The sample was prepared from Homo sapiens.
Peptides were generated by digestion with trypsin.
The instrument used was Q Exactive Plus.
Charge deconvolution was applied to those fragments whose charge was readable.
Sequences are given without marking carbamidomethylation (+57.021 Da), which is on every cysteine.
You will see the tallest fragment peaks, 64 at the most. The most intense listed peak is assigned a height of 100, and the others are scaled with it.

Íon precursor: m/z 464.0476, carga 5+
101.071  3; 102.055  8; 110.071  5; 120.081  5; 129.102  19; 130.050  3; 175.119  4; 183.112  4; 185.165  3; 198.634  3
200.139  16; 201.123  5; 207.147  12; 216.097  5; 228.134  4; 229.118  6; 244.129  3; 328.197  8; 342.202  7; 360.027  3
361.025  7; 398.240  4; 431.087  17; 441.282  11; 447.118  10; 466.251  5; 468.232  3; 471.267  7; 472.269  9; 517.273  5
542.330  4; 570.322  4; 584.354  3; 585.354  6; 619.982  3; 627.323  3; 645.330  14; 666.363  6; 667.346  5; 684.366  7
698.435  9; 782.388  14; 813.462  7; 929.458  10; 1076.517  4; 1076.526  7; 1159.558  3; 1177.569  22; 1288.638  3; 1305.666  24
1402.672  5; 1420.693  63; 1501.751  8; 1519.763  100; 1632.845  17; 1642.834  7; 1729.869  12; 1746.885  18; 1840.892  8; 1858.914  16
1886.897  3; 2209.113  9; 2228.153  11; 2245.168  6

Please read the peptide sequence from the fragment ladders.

The precursor, m/z 464.0476 with charge state 5+, has neutral mass 2315.202 Da.

y series (read from the C-terminus; start 19.018, water plus a proton):
y1 175.119: +156.101 = R
y ion 517.273: +342.154 = a gap, not read here
y ion 645.330: +128.057 = Q
y ion 782.388: +137.058 = H
y ion 929.458: +147.070 = F
y ion 1076.526: +147.068 = F
y ion 1177.569: +101.043 = T
y ion 1305.666: +128.097 = K
y ion 1420.693: +115.027 = D
y ion 1519.763: +99.070 = V
y ion 1632.845: +113.082 = L/I
y ion 1746.885: +114.040 = N
y ion 2245.168: +498.283 = a gap, not read here
Spacing between the final y ion and MH+: 71.04 = A

b fragments, read from the N-terminus, starting with one proton (1.007):
b2 200.139: +199.132 = tentatively A + K, order unknown
b3 328.197: +128.058 = Q
b4 441.282: +113.085 = L/I
b5 570.322: +129.040 = E
b6 684.366: +114.044 = N

From b 200.139, y 2245.168 and the neutral mass: 128.09 = K

These singly charged ions give only part of the sequence: AKQLENLVDKTFFHQ[342.154]R. Each L may be isoleucine.

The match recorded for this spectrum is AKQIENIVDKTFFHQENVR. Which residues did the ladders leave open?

- ENV: calculated 342.154, observed 342.154
Its calculated mass is 2315.202 Da, and the precursor gives 2315.202.

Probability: 99%
Assigned peaks: 101.071: Q immonium; 102.055: E immonium; 110.071: H immonium; 120.081: F immonium; 175.119: y1; 183.112: b2-NH3; 200.139: b2; 228.134: int NI; 244.129: int DK; 328.197: b3; 441.282: b4; 517.273: y4; 542.330: a5; 570.322: b5; 627.323: y5-H2O; 645.330: y5; 667.346: b6-NH3; 684.366: b6; 782.388: y6; 929.458: y7; 1076.526: y8; 1159.558: y9-H2O; 1177.569: y9; 1288.638: y10-NH3; 1305.666: y10; 1402.672: y11-H2O; 1420.693: y11; 1501.751: y12-H2O; 1519.763: y12; 1632.845: y13; 1729.869: y14-NH3; 1746.885: y14; 1858.914: y15-NH3; 2228.153: y18-NH3; 2245.168: y18